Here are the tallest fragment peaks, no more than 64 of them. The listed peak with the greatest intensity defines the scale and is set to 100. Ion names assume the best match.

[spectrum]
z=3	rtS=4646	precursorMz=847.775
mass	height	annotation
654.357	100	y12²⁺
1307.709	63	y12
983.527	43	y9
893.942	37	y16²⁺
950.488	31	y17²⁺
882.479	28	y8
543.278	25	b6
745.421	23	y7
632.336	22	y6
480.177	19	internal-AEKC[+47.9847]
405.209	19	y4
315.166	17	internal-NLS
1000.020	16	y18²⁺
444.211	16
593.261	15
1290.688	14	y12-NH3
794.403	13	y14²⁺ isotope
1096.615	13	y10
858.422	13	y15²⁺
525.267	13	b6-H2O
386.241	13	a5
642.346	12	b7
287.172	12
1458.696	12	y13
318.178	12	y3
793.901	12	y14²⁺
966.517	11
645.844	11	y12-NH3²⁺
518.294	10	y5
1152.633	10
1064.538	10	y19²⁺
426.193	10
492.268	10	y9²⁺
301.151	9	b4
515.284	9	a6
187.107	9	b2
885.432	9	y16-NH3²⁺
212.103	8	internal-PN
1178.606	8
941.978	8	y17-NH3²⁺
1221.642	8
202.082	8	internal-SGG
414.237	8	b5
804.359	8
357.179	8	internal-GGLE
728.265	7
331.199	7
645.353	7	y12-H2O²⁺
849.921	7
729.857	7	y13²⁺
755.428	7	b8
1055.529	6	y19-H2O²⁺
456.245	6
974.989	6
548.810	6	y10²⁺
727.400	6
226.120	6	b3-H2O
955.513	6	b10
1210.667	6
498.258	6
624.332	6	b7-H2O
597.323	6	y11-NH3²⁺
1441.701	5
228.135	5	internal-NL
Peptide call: VSGGLEVLAEKC[+47.9847]PNLTHLNLSGNK
Match confidence: 0.90
Modified residues: trioxidation on C12
Formula: C107H181N31O38S
Cleavages seen: 18 of 23
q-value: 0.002
Taxon: Homo sapiens
Residues the ladder does not order: V1-S2, P13-N14, G22-K24

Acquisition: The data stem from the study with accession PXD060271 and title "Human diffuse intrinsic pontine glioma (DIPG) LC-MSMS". The biological material was derived from Homo sapiens. Cleavage enzyme: trypsin. Spectra were acquired by HCD fragmentation; the instrument was Q Exactive HF.